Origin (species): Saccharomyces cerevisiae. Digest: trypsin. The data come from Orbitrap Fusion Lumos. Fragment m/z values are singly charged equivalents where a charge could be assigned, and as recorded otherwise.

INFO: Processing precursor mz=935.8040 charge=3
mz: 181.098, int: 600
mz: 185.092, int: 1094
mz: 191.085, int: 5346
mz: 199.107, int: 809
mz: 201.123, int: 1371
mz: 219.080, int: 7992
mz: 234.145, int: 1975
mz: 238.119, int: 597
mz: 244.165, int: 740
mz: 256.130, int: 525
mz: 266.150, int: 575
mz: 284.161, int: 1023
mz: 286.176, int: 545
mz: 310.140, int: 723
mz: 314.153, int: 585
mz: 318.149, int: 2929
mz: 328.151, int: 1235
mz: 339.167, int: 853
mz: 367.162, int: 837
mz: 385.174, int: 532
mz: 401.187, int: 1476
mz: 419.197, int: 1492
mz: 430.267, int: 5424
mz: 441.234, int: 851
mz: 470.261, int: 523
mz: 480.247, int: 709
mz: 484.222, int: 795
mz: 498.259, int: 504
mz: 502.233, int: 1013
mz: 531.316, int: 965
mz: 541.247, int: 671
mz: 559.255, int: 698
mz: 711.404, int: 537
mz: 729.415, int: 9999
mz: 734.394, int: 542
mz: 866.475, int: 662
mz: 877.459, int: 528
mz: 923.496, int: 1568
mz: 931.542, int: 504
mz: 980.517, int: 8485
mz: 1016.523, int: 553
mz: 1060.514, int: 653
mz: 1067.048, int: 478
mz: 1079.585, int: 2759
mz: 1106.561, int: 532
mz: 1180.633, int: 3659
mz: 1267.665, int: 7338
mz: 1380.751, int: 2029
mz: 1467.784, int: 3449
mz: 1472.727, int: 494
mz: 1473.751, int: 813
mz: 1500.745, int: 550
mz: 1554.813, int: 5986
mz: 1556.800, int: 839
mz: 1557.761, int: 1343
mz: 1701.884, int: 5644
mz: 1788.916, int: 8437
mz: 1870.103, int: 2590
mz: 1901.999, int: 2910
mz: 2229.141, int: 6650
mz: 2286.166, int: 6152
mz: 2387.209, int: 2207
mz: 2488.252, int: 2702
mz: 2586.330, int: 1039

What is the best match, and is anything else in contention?
SMVTTGPTELSFSSLSTVGGHPTTPVSK, confident, 99%

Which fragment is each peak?
PT-H2O internal at 181.098 | a2 at 191.085 | PT internal at 199.107 | VT internal at 201.123 | b2 at 219.080 | y2 at 234.145 | TGP-H2O internal at 238.119 | TGP internal at 256.130 | PVS-H2O internal at 266.150 | PVS internal at 284.161 | PTE-H2O internal at 310.140 | b3 at 318.149 | PTE internal at 328.151 | GPTE internal at 385.174 | b4-H2O at 401.187 | b4 at 419.197 | y4 at 430.267 | PTEL internal at 441.234 | b5-H2O at 502.233 | y5 at 531.316 | b6-H2O at 559.255 | y7-H2O at 711.404 | y7 at 729.415 | y15++ at 734.394 | y8 at 866.475 | y9 at 923.496 | y10 at 980.517 | y11 at 1079.585 | y22-NH3++ at 1106.561 | y12 at 1180.633 | y13 at 1267.665 | y14 at 1380.751 | y15 at 1467.784 | y16 at 1554.813 | y17 at 1701.884 | y18 at 1788.916 | y19 at 1901.999 | y22 at 2229.141 | y23 at 2286.166 | y24 at 2387.209 | y25 at 2488.252